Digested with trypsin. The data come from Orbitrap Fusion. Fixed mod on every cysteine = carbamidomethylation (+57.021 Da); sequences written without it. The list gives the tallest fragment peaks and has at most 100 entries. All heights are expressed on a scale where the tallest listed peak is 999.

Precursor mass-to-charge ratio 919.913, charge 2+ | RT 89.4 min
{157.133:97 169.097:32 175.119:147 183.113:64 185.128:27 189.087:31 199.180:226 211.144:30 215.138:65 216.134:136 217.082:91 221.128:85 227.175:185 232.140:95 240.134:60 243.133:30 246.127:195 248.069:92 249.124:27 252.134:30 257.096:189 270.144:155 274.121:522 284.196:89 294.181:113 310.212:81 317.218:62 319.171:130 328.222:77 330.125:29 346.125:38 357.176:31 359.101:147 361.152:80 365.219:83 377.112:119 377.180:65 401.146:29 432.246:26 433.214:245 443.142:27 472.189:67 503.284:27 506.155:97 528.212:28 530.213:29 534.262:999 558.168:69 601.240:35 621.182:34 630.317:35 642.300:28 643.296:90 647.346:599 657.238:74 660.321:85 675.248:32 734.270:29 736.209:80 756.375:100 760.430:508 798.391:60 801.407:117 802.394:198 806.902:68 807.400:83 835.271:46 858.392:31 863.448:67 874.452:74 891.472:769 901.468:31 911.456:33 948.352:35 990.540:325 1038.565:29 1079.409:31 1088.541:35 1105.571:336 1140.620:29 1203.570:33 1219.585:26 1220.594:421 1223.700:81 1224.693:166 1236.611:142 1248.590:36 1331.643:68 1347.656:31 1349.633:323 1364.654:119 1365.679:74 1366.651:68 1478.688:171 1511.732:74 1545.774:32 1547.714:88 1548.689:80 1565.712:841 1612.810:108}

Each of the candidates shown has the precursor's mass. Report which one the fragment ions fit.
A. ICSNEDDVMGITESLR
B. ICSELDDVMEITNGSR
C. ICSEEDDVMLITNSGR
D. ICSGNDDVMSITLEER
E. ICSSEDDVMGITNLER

C fits best. b and y ions that find a matching peak: 7 for A, 10 for B, 19 for C, 8 for D and 5 for E.

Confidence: almost certain
Fragment assignments: 175.119 [y1] | 189.087 [int. SE-CO] | 215.138 [int. IT] | 217.082 [int. SE] | 232.140 [y2] | 246.127 [a2] | 248.069 [int. CS] | 274.121 [b2] | 319.171 [y3] | 346.125 [int. SEE] | 359.101 [int. CSE-H2O] | 361.152 [b3] | 377.112 [int. CSE] | 433.214 [y4] | 472.189 [b4-H2O] | 506.155 [int. CSEE] | 534.262 [y5] | 630.317 [y6-NH3] | 647.346 [y6] | 734.270 [b6] | 760.430 [y7] | 874.452 [y8-NH3] | 891.472 [y8] | 948.352 [b8] | 990.540 [y9] | 1079.409 [b9] | 1088.541 [y10-NH3] | 1105.571 [y10] | 1203.570 [y11-NH3] | 1220.594 [y11] | 1349.633 [y12] | 1478.688 [y13] | 1548.689 [y14-NH3] | 1565.712 [y14]
Another precursor seems to contribute: IITFQMNQNRVEAFK/2 at m/z 919.98, with 227.175 [b2] | 294.181 [y2] | 328.222 [b3] | 365.219 [y3] | 1236.611 [y10] | 1511.732 [y12] | 1545.774 [b13]